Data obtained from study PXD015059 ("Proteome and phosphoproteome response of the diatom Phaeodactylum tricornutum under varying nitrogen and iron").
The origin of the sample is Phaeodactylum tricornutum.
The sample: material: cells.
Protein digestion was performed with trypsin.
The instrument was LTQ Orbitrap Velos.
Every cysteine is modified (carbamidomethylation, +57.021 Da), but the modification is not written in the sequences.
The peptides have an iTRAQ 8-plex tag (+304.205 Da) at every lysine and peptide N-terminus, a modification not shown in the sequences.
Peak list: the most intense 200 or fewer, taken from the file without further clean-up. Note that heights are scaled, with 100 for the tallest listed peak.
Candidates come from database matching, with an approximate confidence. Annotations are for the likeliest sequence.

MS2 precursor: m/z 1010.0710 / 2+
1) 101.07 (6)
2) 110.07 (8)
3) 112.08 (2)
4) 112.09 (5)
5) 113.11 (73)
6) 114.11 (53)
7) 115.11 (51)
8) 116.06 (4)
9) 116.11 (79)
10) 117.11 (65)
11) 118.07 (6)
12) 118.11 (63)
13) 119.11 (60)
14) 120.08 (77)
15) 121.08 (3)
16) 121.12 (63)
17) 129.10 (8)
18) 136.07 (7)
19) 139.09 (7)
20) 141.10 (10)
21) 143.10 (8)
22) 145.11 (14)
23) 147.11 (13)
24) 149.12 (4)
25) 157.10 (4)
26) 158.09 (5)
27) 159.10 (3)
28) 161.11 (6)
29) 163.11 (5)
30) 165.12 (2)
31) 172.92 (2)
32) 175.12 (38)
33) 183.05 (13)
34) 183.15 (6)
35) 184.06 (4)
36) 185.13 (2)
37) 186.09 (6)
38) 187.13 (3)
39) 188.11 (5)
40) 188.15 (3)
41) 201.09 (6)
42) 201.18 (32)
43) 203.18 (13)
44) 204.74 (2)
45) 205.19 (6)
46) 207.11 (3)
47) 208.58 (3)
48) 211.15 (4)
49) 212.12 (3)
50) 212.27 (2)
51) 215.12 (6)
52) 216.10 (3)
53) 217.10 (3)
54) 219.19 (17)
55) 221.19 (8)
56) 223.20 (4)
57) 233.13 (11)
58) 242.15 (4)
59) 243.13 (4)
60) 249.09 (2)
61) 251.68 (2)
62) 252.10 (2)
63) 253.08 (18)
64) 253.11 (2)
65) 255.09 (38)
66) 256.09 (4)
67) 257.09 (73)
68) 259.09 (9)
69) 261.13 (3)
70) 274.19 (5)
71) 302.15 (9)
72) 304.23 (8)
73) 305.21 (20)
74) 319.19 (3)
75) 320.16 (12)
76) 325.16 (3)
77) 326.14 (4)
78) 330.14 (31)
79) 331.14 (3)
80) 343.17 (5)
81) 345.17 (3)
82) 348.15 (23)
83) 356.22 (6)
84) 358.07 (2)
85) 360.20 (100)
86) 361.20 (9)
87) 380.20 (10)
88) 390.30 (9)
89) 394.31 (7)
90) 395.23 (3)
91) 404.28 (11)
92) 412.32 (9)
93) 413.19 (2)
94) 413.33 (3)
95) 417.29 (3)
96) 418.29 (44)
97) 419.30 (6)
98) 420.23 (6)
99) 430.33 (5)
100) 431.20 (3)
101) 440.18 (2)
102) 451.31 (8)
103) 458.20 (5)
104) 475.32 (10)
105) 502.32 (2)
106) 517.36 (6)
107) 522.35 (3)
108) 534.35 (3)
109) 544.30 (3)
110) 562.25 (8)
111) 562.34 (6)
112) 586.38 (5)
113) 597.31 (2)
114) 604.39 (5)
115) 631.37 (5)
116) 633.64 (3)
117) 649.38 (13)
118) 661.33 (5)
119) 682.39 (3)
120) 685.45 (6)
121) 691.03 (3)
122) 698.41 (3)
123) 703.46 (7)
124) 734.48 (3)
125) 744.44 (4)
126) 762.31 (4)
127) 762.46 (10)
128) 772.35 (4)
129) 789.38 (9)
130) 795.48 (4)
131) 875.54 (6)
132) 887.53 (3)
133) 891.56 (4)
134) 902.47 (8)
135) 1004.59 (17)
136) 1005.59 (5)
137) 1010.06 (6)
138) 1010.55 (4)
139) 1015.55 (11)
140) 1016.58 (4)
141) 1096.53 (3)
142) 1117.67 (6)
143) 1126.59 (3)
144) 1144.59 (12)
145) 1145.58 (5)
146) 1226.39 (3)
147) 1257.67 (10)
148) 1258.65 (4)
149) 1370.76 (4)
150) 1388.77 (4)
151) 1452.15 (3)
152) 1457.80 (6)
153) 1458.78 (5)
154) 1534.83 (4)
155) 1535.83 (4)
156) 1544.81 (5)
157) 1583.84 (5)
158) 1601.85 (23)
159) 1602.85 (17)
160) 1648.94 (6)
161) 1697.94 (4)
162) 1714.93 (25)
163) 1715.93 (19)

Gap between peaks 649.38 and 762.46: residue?
They sit 113.08 apart, and that matches leucine or isoleucine (L/I) (residue mass 113.08).

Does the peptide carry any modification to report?
No.

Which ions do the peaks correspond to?
101.07 -> imm(Q), 112.09 -> imm(R-NH3), 113.11 -> tag reporter, 114.11 -> tag reporter, 115.11 -> tag reporter, 116.11 -> tag reporter, 117.11 -> tag reporter, 118.11 -> tag reporter, 119.11 -> tag reporter, 121.12 -> tag reporter, 158.09 -> y1-NH3, 175.12 -> y1, 305.21 -> intact tag, 343.17 -> y3-NH3, 345.17 -> int. GSSL, 356.22 -> int. LLE, 360.20 -> y3, 361.20 -> y3 13C, 390.30 -> a1, 418.29 -> b1, 419.30 -> b1 13C, 458.20 -> y4-NH3, 475.32 -> b2, 534.35 -> a3, 562.25 -> y5, 562.34 -> b3, 631.37 -> b4-H2O, 649.38 -> b4, 661.33 -> y6, 744.44 -> b5-H2O, 762.46 -> b5, 772.35 -> y7-NH3, 789.38 -> y7, 875.54 -> b6, 902.47 -> y8, 1004.59 -> b7, 1005.59 -> b7 13C, 1015.55 -> y9, 1117.67 -> b8, 1126.59 -> y10-H2O, 1144.59 -> y10, 1257.67 -> y11, 1370.76 -> y12, 1457.80 -> y13, 1544.81 -> y14, 1583.84 -> y15-H2O, 1601.85 -> y15, 1602.85 -> y15 13C

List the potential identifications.
LGSSLLELIQVSDGQR
Match probability: 99%
Alternatives: none close

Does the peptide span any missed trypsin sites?
Missed sites: 0.